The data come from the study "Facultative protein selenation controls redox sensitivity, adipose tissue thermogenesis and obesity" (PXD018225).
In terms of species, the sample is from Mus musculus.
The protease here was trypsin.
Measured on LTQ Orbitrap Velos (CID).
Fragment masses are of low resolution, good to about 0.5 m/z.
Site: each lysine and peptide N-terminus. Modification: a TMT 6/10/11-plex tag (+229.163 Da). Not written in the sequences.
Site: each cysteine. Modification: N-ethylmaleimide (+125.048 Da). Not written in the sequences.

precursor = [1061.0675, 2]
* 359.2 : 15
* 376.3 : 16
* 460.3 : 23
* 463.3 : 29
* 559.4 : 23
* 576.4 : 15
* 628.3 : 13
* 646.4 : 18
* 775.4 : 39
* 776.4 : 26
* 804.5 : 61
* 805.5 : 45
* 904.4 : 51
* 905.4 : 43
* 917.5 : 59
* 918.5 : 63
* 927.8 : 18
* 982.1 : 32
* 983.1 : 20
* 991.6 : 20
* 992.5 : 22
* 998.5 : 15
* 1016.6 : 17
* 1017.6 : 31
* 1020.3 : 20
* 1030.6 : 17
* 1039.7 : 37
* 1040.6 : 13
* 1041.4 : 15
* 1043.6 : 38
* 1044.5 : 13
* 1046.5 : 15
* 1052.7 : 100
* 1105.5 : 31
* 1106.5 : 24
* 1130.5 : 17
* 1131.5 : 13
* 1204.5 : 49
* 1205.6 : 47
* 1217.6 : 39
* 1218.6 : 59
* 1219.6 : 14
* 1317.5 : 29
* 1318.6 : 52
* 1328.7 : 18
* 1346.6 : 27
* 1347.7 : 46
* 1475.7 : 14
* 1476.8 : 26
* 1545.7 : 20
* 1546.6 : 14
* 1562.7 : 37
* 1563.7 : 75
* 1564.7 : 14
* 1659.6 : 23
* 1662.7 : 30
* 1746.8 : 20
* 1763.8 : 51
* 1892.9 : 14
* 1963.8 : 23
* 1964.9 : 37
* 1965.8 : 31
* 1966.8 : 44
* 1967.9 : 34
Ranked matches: {"ETVSEESNVLCLSK": "confident"}
Error: +6.0 ppm
Bond coverage: 13 of 13
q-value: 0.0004
Species: Mus musculus
Neutral mass: 2120.120 Da
Peak annotations: 376.3 y(1)+, 463.3 y(2)+, 576.4 y(3)+, 804.5 y(4)+, 917.5 y(5)+, 1016.6 y(6)+, 1130.5 y(7)+, 1217.6 y(8)+, 1346.6 y(9)+, 1475.7 y(10)+, 1562.7 y(11)+, 359.2 b(1)+, 460.3 b(2)+, 559.4 b(3)+, 646.4 b(4)+, 775.4 b(5)+, 904.4 b(6)+, 991.6 b(7)+, 1105.5 b(8)+, 1204.5 b(9)+, 1317.5 b(10)+, 1545.7 b(11)+, 998.5 y(6)-H2O+, 1328.7 y(9)-H2O+, 628.3 b(4)-H2O+, 1106.5 b(8)+ 13C, 1131.5 y(7)+ 13C, 1205.6 b(9)+ 13C, 1546.6 b(11)+ 13C